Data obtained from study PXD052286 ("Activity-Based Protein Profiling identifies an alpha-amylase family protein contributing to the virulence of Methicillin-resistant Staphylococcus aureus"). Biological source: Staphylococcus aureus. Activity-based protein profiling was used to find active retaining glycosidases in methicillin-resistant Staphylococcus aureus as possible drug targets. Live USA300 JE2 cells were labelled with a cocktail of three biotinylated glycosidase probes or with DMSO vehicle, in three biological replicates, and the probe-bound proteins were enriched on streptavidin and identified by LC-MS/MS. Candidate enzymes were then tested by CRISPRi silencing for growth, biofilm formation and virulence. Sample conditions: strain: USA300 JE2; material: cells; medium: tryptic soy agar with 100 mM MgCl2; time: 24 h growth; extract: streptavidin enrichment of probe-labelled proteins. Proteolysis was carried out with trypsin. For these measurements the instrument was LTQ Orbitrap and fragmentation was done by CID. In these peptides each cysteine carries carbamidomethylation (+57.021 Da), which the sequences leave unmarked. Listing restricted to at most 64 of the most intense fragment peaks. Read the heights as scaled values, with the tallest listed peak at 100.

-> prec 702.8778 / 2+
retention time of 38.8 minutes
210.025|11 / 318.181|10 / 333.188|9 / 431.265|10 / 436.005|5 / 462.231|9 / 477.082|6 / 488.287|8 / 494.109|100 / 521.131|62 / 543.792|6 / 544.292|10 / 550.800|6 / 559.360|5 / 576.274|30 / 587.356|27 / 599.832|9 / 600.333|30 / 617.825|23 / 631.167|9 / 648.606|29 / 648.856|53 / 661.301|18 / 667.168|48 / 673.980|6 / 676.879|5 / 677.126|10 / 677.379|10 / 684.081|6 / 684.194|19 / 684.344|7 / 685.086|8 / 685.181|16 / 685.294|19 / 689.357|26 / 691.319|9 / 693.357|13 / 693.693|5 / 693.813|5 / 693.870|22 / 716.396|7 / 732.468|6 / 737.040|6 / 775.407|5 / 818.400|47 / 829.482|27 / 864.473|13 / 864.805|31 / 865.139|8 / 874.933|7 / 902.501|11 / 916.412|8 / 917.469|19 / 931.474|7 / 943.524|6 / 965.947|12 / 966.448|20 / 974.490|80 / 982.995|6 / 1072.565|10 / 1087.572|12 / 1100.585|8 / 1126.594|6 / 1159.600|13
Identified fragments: 333.188 = y_3 +SAR; 462.231 = y_4 +E; 576.274 = y_5 +N; 689.357 = y_6 +L; 818.400 = y_7 +E; 917.469 = y_8 +V; 974.490 = y_9 +G; 1087.572 = y_10 +I; 544.292 = y_10++; 617.825 = y_11++ +F; 318.181 = b_3 +GLF; 431.265 = b_4 +I; 488.287 = b_5 +G; 587.356 = b_6 +V; 716.396 = b_7 +E; 829.482 = b_8 +L; 943.524 = b_9 +N; 1072.565 = b_10 +E; 1159.600 = b_11 +S; 559.360 = a_6; 693.870 = prec-H2O++
Best hit: GLFIGVELNESAR (high, 99%)
PTMs: none
Monoisotopic mass: 1403.7409 Da
Bonds covered: 10 of 12
Protein's organism: Staphylococcus aureus
Neutral mass: 1403.741 Da